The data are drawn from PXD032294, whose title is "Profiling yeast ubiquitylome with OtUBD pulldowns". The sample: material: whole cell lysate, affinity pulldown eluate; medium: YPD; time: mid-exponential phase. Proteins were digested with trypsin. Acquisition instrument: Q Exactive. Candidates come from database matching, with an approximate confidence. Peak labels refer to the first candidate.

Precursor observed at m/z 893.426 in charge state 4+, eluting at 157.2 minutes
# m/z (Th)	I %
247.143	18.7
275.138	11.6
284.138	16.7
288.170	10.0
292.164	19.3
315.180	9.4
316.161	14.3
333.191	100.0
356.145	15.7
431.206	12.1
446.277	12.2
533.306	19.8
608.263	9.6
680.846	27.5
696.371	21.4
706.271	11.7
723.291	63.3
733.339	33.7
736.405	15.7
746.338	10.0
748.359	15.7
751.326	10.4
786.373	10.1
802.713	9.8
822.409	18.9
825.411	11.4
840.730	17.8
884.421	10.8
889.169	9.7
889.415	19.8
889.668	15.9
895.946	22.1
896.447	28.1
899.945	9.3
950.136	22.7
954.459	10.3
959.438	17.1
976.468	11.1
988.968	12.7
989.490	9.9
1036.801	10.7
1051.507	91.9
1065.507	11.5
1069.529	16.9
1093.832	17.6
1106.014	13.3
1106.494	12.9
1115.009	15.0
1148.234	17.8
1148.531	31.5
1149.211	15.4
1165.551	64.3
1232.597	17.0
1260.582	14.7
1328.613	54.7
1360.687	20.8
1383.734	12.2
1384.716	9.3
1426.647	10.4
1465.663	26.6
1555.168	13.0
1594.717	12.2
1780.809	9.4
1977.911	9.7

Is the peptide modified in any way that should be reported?
No reportable modification.

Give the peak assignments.
333.19: y2 +WK, 446.28: y3 +I, 533.31: y4 +S, 696.37: y5 +Y, 825.41: y6 +E, 954.46: y7 +E, 1051.51: y8 +P, 1165.55: y9 +N, 1328.61: y10 +Y, 1465.66: y11 +H, 733.34: y11++, 1594.72: y12 +E, 1780.81: y13 +W, 1106.01: y16++ +PWF, 950.14: y22+++, 1093.83: y26+++, 292.16: b2 +KY, 608.26: b5 +SND, 723.29: b6 +D, 1360.69: b12, 680.85: b12++, 822.41: b14++ +PW, 895.95: b15++ +F, 748.36: b18+++ +WEH, 802.71: b19+++ +Y, 1260.58: b20++ +N, 840.73: b20+++, 315.18: y2-H2O, 316.16: y2-NH3, 1148.53: y9-NH3, 275.14: b2-NH3, 706.27: b6-NH3, 889.17: parent-NH3++++, 284.14: internal PW, 356.15: internal PEE, 431.21: internal PWF, 889.42: parent-NH3++++ isotope, 889.67: parent-NH3++++ 2nd isotope, 896.45: b15++ isotope

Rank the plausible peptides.
KYSNDDTRPVALPWFWEHYNPEEYSIWK 99%

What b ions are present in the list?
b2, b5, b6, b12, b14, b15, b18, b19 and b20.

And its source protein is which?
Elongation factor 1-gamma 2 (TEF4, P36008), residues 271 to 298.